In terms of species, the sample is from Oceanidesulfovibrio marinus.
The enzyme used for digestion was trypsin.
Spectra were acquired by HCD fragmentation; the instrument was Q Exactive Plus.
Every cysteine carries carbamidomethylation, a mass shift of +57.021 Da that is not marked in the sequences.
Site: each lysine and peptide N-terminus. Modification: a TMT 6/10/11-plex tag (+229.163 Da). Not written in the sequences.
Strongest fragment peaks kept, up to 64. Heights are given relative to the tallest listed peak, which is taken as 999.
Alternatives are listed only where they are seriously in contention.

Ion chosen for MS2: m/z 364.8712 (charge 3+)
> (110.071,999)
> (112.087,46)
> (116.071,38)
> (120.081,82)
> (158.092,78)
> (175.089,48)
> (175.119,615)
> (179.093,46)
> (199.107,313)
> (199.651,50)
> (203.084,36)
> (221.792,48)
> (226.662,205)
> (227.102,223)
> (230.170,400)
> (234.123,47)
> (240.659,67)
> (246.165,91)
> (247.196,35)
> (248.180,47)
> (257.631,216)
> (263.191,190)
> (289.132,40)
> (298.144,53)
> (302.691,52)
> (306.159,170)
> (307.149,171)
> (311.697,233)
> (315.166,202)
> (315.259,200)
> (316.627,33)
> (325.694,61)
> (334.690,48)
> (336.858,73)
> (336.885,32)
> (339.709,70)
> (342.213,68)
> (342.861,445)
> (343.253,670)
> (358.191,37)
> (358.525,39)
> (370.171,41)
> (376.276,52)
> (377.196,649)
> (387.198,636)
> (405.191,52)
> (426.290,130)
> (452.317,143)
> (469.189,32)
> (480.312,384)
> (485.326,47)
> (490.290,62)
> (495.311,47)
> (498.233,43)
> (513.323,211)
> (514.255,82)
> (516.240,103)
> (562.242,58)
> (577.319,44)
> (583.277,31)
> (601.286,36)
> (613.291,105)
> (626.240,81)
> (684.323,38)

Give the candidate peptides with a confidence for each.
LHPEPDR
How sure: 99%

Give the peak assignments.
110.071 (imm H) | 112.087 (imm R-NH3) | 158.092 (y1-NH3) | 175.119 (y1) | 199.107 (internal PE-CO) | 227.102 (internal PE) | 230.170 (intact tag) | 240.659 (b2^2) | 298.144 (y5-H2O^2) | 307.149 (y5^2) | 315.259 (a1) | 343.253 (b1) | 370.171 (y3-NH3) | 387.198 (y3) | 452.317 (a2) | 480.312 (b2) | 498.233 (y4-H2O) | 516.240 (y4) | 613.291 (y5)
Likely also present: LM(+15.99)SHAMR, 3+, precursor 364.19. Ions: 306.159 (y2) | 377.196 (y3) | 490.290 (b2) | 514.255 (y4) | 577.319 (b3) | 601.286 (y5)